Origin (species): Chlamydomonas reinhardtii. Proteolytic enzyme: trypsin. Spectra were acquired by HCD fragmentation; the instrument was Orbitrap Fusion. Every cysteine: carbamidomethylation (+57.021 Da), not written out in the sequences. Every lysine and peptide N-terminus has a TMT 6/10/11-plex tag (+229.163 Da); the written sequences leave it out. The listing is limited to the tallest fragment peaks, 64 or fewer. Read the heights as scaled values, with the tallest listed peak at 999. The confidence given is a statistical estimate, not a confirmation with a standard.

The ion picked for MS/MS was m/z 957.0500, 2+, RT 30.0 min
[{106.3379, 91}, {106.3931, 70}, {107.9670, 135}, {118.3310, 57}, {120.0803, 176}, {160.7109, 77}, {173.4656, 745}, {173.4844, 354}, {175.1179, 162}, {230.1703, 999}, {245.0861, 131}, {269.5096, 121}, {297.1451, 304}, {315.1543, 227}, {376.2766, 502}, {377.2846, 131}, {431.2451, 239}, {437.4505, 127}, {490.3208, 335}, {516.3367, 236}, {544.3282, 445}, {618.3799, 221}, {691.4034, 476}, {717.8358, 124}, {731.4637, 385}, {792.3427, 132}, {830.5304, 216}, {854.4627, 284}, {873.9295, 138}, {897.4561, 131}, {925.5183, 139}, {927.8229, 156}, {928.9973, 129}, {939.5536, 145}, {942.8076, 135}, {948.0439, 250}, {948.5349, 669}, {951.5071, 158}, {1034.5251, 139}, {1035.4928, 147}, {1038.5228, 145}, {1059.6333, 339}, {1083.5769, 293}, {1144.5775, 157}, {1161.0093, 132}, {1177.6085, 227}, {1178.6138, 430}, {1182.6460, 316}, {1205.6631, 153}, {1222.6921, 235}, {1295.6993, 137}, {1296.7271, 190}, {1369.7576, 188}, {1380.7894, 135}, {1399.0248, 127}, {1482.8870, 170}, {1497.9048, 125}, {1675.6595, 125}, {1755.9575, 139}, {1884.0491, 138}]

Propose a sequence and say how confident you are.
{"SNLFYTQVLQNK": 0.99}

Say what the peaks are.
imm F 120.0803
cleaved tag 230.1703
y1 376.2766
b2 431.2451
y2 490.3208
a3 516.3367
b3 544.3282
y3 618.3799
b4 691.4034
y4 731.4637
y5 830.5304
b5 854.4627
p-H2O++ 948.0439
p-NH3++ 948.5349
y7 1059.6333
b7 1083.5769
b8 1182.6460
y8-NH3 1205.6631
y8 1222.6921
b9 1295.6993
y9 1369.7576

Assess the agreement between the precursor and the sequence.
Expected m/z 957.0485; deviation +1.6 ppm.

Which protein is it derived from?
DNA-directed RNA polymerase subunit beta'' (rpoC2, Q7PCJ6), residues 723 to 734.